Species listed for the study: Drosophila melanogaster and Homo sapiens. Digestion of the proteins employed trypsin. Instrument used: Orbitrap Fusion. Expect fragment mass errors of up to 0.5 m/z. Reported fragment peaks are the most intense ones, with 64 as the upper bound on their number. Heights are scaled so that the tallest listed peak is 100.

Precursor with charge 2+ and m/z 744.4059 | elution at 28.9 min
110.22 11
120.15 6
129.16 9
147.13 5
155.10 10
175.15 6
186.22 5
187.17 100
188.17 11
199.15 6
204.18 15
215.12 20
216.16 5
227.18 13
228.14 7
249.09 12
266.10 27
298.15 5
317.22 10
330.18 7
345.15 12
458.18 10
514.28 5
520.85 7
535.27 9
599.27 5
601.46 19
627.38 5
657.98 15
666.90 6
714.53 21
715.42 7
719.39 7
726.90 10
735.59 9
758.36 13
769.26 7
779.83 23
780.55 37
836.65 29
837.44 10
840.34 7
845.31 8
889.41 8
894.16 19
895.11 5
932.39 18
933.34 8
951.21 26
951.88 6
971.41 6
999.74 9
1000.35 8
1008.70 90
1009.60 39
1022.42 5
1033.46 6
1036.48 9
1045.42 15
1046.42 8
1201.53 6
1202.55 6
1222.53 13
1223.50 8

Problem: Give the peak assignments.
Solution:
  147.13 y1
  204.18 y2
  317.22 y3
  535.27 y5
  719.39 y7
  889.41 y9
  1036.48 y10
  1222.53 y12
  266.10 b2
  599.27 b5
  769.26 b7
  840.34 b8
  129.16 y1-H2O
  186.22 y2-H2O
  187.17 y2-NH3
  249.09 b2-NH3
  1022.42 b10-H2O
  735.59 p-H2O++
  120.15 F immonium
  1223.50 y12 iso1

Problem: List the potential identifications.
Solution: HQSVFGLAISMIGK, firm, 99%

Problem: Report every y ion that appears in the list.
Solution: y1, y2, y3, y5, y7, y9, y10 and y12.